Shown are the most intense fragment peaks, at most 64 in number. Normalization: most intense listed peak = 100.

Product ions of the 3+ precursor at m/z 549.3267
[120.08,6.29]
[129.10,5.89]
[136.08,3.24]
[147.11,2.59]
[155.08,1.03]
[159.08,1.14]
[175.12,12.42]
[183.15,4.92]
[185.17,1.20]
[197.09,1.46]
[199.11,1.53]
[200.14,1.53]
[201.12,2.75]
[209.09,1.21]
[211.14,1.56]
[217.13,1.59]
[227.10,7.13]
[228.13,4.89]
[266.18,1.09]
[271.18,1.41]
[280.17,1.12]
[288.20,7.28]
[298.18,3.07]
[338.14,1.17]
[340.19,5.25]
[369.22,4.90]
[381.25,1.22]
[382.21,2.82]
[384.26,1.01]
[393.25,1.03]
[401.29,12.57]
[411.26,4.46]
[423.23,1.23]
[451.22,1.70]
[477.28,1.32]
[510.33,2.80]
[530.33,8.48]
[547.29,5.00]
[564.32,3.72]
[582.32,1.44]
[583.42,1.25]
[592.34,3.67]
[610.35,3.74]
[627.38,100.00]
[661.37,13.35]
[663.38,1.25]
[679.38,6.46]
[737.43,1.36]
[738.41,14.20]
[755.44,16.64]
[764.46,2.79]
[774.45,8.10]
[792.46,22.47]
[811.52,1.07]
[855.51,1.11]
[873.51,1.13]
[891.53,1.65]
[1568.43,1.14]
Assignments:
m/z 175.12: y_1
m/z 288.20: y_2
m/z 401.29: y_3
m/z 530.33: y_4
m/z 627.38: y_5
m/z 755.44: y_6
m/z 197.09: b_2
m/z 382.21: b_4
m/z 592.34: b_6
m/z 679.38: b_7
m/z 340.19: b_7²⁺
m/z 792.46: b_8
m/z 891.53: b_9
m/z 271.18: y_2-NH3
m/z 384.26: y_3-NH3
m/z 610.35: y_5-NH3
m/z 737.43: y_6-H2O
m/z 738.41: y_6-NH3
m/z 369.22: y_6-H2O²⁺
m/z 661.37: b_7-H2O
m/z 774.45: b_8-H2O
m/z 873.51: b_9-H2O
m/z 764.46: a_8
m/z 183.15: int(PL-CO)
m/z 199.11: int(PE-CO)
m/z 200.14: int(VQ-CO)
m/z 201.12: int(LS)
m/z 209.09: int(PE-H2O)
m/z 211.14: int(PL)
m/z 227.10: int(PE)
m/z 228.13: int(VQ)
m/z 280.17: int(PLS-H2O)
m/z 298.18: int(PLS)
m/z 411.26: int(PLSL)
m/z 510.33: int(PLSLV)
Matches:
1. VN(-nh3)GKPLSLVQPEILR [0.70]
2. none of these [0.30]

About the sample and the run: Taxonomy: Verticillium dahliae JR2. Sample details: strain: JR2; material: mycelium; medium: simulated xylem medium; time: 2 days; extract: GFP pull-down eluate. The sample was digested using trypsin. The instrument was Q Exactive HF. Processing: isotope clusters collapsed and converted to charge 1; other peaks left as measured.